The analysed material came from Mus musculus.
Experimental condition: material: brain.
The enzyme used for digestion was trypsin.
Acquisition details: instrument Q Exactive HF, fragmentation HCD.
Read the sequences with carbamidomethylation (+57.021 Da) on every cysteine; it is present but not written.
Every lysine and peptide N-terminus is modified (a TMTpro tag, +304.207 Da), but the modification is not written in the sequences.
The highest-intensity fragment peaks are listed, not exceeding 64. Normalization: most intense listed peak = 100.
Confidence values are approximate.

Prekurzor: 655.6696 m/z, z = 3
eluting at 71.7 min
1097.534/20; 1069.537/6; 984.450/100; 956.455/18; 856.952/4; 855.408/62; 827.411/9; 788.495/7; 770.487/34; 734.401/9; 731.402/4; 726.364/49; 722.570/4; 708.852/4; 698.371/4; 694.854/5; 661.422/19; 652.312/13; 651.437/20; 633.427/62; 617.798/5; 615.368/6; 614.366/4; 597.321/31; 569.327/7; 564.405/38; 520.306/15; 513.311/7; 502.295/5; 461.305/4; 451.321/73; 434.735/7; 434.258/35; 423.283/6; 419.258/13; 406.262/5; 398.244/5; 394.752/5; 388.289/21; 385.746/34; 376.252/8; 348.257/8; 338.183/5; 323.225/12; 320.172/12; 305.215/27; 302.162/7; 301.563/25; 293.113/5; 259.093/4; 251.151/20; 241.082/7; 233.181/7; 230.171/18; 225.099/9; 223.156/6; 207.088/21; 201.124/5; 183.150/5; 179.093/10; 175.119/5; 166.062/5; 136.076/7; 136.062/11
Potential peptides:
1. EYEEEIHS[Phospho]LK 99%
PTMs: phosphorylation on S8; Chemical formula: C72[13C]14H136N15[15N]4O30P; Monoisotopic mass: 1963.9789 Da; Mass error: +4.1 ppm; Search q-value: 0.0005; Observed mass: 1963.987 Da
Peak annotations:
immonium Y	136.076
int IH-CO	223.156
int EE-H2O	241.082
int IH	251.151
int EE	259.093
int YE	293.113
cleaved tag	305.215
y4-H3PO4++	385.746
a1	406.262
b1	434.258
y4++	434.735
y1	451.321
y2	564.405
a2	569.327
b2	597.321
b7++	617.798
y3-H3PO4	633.427
b8-H3PO4++	652.312
a3	698.371
b9-H3PO4++	708.852
b3	726.364
y3	731.402
y4-H3PO4	770.487
a4	827.411
b4	855.408
a5	956.455
b5	984.450
a6	1069.537
b6	1097.534